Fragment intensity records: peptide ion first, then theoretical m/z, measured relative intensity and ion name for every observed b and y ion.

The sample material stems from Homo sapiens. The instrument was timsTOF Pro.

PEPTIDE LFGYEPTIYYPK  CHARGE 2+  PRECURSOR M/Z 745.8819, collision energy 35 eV
ion 261.160: 100 b2
ion 318.181: 48 b3
ion 407.229: 20 y3
ion 570.292: 76 y4
ion 610.287: 22 b5
ion 683.376: 50 y5
ion 784.424: 37 y6
ion 881.477: 67 y7
ion 921.472: 32 b8
ion 1010.519: 46 y8
ion 1084.535: 19 b9
ion 1173.583: 44 y9
ion 1230.604: 41 y10
ion 1247.598: 26 b10
ion 1377.672: 20 y11

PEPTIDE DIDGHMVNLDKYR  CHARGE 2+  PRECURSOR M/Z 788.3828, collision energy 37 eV
ion 466.277: 98 y3
ion 538.226: 91 b5
ion 581.304: 93 y4
ion 669.266: 100 b6
ion 694.388: 40 y5
ion 768.334: 58 b7
ion 808.431: 82 y6
ion 882.377: 63 b8
ion 907.500: 65 y7
ion 1038.540: 18 y8
ion 1110.488: 42 b10
ion 1232.620: 16 y10
ion 1238.583: 44 b11

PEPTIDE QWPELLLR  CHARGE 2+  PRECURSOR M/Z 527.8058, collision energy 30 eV
ion 401.287: 75 y3
ion 514.371: 90 y4
ion 643.414: 99 y5
ion 740.466: 100 y6
ion 926.546: 51 y7

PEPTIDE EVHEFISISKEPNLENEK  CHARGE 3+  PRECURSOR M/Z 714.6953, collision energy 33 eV
ion 366.177: 47 b3
ion 422.214: 100 y7²⁺
ion 478.248: 41 b8²⁺
ion 594.299: 89 y10²⁺
ion 755.372: 45 b6
ion 824.433: 51 y14²⁺
ion 998.487: 47 b17²⁺
ion 1187.590: 27 y10
ion 1299.658: 48 b11

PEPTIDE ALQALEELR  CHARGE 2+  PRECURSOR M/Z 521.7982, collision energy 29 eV
ion 288.203: 58 y2
ion 313.187: 53 b3
ion 384.224: 64 b4
ion 417.246: 8 y3
ion 546.288: 65 y4
ion 659.372: 73 y5
ion 730.409: 100 y6
ion 858.468: 64 y7
ion 971.552: 8 y8

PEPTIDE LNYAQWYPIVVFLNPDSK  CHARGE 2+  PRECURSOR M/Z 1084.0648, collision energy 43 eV
ion 391.198: 47 b3
ion 446.225: 46 y4
ion 462.235: 43 b4
ion 590.293: 100 b5
ion 673.352: 16 y6
ion 776.373: 63 b6
ion 820.420: 12 y7
ion 919.488: 12 y8
ion 939.436: 37 b7
ion 1018.557: 30 y9
ion 1149.573: 23 b9
ion 1228.694: 47 y11
ion 1248.641: 27 b10
ion 1347.710: 28 b11
ion 1391.757: 23 y12
ion 1577.836: 34 y13

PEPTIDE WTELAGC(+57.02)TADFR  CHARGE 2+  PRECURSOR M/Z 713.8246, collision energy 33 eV
ion 175.119: 24 y1
ion 288.134: 24 b2
ion 322.187: 43 y2
ion 417.177: 57 b3
ion 437.214: 8 y3
ion 508.251: 9 y4
ion 530.261: 19 b4
ion 601.298: 32 b5
ion 609.299: 23 y5
ion 658.320: 4 b6
ion 769.330: 30 y6
ion 818.350: 3 b7
ion 826.351: 100 y7
ion 897.388: 56 y8
ion 919.398: 9 b8
ion 990.435: 16 b9
ion 1010.472: 23 y9
ion 1105.462: 8 b10
ion 1139.515: 63 y10
ion 1240.563: 14 y11
ion 1252.530: 9 b11

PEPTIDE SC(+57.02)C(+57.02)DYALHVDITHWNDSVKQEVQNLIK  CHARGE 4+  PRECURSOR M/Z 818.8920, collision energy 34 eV
ion 373.281: 29 y3
ion 408.101: 100 b3
ion 615.382: 66 y5
ion 714.451: 12 y6
ion 757.228: 47 b6
ion 843.493: 60 y7
ion 850.952: 66 y14²⁺
ion 971.552: 43 y8
ion 994.407: 33 b16²⁺
ion 1087.457: 45 b18²⁺
ion 1151.504: 24 b19²⁺